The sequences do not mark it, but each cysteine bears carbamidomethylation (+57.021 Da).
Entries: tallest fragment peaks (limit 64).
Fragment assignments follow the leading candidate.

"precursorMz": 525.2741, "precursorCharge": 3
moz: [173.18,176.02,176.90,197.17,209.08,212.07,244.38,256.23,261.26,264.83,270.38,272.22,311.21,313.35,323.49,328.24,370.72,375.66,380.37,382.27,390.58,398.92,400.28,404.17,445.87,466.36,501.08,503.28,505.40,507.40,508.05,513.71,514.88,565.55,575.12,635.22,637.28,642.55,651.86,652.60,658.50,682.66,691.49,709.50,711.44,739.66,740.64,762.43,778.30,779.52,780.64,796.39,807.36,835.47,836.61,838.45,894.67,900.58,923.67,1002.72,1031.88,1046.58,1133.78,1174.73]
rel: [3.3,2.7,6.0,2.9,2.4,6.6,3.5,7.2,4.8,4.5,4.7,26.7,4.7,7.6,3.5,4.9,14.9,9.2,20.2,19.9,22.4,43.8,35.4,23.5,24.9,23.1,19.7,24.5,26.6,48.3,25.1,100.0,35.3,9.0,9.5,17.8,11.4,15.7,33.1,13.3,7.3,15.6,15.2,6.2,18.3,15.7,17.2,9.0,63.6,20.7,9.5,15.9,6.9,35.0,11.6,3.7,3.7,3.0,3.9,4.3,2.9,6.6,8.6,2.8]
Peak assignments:
272.22: y2 +PR
400.28: y3 +K
264.83: y4^2 +K
642.55: y5 +N
739.66: y6 +P
370.72: y6^2
796.39: y7 +G
398.92: y7^2
635.22: b5
778.30: b6 +E[+14.0157]
835.47: b7 +G
1046.58: b9 +PN
1174.73: b10 +K
651.86: b11^2 +K
382.27: y3-18
197.17: b2-17
691.49: b12-18^2
836.61: b7 M+1
Best candidate: GREEYE[+14.0157]GPNKKPR (likely) / GREE[+14.0157]YEGPNKKPR (unlikely) / GRE[+14.0157]EYEGPNKKPR (unlikely)
The peaks do not settle the modification site.
Protein's organism: Homo sapiens
Measured neutral mass: 1572.800 Da

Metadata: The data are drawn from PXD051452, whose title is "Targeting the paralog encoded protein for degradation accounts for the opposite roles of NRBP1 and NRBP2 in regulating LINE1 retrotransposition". Source organism: Homo sapiens. Experimental condition: strain: MCF-7; material: cells; extract: immunoprecipitate, in-gel trypsin digest. Digestion was done with trypsin. Low-resolution MS/MS; allow 0.5 m/z on fragment masses.